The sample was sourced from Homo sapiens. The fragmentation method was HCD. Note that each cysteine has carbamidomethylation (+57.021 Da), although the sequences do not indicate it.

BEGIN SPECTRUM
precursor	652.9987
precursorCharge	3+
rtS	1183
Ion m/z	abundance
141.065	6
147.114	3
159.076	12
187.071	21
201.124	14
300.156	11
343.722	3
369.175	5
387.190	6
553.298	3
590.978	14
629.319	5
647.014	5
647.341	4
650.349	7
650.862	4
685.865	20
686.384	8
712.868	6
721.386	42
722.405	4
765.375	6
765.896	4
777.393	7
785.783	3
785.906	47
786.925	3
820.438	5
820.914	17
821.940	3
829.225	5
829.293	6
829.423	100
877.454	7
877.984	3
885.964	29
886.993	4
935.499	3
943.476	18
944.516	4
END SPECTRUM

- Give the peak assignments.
  y1 147.114
a2 159.076
b2 187.071
y2-NH3 201.124
b3 300.156
y6++ 343.722
b4-H2O 369.175
b4 387.190
y16+++ 590.978
y17+++ 629.319
y11++ 650.349
y12++ 685.865
y13-NH3++ 712.868
y13++ 721.386
y14-NH3++ 777.393
y14++ 785.906
y15-NH3++ 820.914
y15++ 829.423
y16-NH3++ 877.454
y16++ 885.964
y17++ 943.476

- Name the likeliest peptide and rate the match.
  ADLSEAANRNNDALRQAK - 0.99